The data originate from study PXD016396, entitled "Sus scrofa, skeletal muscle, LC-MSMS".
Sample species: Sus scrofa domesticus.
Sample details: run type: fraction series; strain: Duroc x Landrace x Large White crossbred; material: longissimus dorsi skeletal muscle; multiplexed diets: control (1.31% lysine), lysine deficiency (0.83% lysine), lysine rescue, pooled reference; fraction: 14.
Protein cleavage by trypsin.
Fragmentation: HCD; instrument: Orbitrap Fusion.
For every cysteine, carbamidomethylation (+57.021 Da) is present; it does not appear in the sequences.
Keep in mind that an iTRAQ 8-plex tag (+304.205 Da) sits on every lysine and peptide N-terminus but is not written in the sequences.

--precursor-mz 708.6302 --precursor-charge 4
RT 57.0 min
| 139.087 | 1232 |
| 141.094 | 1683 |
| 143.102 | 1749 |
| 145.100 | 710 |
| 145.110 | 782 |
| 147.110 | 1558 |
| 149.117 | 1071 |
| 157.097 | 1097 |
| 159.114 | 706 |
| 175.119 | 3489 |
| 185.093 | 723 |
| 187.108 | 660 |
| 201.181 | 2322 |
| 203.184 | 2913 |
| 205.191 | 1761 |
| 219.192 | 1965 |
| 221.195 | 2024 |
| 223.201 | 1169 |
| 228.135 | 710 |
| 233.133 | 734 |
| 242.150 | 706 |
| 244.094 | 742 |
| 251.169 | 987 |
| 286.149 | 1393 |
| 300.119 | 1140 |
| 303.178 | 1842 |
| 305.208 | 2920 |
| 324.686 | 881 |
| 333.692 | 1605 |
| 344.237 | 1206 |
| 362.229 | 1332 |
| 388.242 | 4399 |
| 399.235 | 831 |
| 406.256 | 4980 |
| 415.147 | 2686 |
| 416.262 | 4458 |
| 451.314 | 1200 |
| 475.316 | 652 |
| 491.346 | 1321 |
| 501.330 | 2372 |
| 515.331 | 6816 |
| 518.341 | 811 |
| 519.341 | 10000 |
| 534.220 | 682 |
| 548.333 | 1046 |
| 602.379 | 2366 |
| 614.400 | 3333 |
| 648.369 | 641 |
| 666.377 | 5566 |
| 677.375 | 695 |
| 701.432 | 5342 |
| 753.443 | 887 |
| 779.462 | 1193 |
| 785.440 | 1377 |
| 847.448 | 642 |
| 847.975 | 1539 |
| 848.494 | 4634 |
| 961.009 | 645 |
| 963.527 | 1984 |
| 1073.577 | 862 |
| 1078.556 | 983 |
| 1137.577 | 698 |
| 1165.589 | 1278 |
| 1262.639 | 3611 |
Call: TLM(ox)LNEDKPSDDFSVVLQR
Probability correct: 99%
Modifications: oxidation on M3; Theoretical neutral mass: 2830.4996 Da; Explained intensity: 64%; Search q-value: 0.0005; Species: Sus scrofa; Measured neutral mass: 2830.492 Da
Peak labels: 157.097: int(PS-CO), 159.114: int(SV-CO), 175.119: y1, 185.093: int(PS), 187.108: int(SV), 228.135: int(LN), 242.150: int(LQ), 244.094: int(NE), 286.149: y2-NH3, 300.119: int(PSD), 303.178: y2, 399.235: y3-NH3, 415.147: int(PSDD), 416.262: y3, 491.346: a2, 501.330: b2-H2O, 515.331: y4, 519.341: b2, 548.333: int(DK), 602.379: b3-CH4SO, 614.400: y5, 648.369: b3-H2O, 666.377: b3, 677.375: int(EDK), 701.432: y6, 779.462: b4, 785.440: b8(2+), 847.975: y12(2+), 848.494: y7, 961.009: y14-H2O(2+), 963.527: y8, 1073.577: b7-CH4SO, 1078.556: y9, 1137.577: b7, 1165.589: y10, 1262.639: y11